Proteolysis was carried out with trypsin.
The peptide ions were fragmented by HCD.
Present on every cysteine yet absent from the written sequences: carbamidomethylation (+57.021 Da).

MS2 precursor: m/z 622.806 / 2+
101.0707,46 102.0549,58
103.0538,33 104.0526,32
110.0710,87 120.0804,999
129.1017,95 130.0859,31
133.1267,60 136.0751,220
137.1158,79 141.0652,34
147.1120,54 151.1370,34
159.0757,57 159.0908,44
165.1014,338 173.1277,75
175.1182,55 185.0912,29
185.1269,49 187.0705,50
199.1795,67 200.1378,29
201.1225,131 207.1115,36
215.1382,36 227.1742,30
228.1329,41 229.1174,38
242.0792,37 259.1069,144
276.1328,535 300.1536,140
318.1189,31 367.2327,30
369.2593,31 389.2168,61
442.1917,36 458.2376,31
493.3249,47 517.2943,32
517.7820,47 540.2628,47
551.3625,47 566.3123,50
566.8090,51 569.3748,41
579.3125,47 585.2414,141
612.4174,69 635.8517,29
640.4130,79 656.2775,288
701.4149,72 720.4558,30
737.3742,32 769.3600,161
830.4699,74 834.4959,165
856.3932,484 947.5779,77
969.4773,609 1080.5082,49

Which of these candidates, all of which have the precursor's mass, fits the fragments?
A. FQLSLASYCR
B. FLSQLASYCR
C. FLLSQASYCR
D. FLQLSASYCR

FQLSLASYCR, candidate A.

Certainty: near certain, 99%
Marked peaks: 101.0707 (Imm-Q), 120.0804 (Imm-F), 136.0751 (Imm-Y), 141.0652 (internal-AS-H2O), 159.0757 (internal-AS), 173.1277 (internal-LS-CO), 175.1182 (y1), 185.1269 (internal-LA), 201.1225 (internal-LS), 259.1069 (b2-NH3), 276.1328 (b2), 318.1189 (y2-NH3), 389.2168 (b3), 458.2376 (b4-H2O), 540.2628 (y9-H2O 2+), 585.2414 (y4), 656.2775 (y5), 769.3600 (y6), 856.3932 (y7), 969.4773 (y8), 1080.5082 (y9-NH3)